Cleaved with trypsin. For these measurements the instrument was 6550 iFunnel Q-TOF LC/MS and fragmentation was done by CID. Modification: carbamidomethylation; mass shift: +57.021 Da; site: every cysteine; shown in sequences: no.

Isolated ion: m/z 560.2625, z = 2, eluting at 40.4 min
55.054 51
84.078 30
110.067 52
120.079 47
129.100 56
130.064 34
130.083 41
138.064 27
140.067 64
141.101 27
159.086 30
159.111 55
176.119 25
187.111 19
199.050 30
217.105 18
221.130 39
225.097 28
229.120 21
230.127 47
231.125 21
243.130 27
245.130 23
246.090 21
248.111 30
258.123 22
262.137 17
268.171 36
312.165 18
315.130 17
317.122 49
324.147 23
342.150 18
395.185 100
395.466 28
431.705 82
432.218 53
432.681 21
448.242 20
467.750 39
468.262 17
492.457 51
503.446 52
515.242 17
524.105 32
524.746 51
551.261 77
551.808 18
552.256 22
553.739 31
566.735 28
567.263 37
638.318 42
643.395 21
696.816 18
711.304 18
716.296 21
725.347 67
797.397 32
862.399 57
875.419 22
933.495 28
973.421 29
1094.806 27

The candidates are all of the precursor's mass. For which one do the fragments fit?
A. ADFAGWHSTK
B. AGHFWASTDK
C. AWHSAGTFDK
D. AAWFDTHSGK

Option C. b and y ions matched in the spectrum: 2 for A, 3 for B, 9 for C and 2 for D.

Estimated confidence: 99%
Fragment matches: 120.079 is F immonium; 230.127 is a2; 258.123 is b2; 262.137 is y2; 395.185 is b3; 431.705 is y8^2+; 524.746 is y9^2+; 551.261 is precursor-18^2+; 638.318 is y6; 725.347 is y7; 862.399 is y8; 973.421 is b9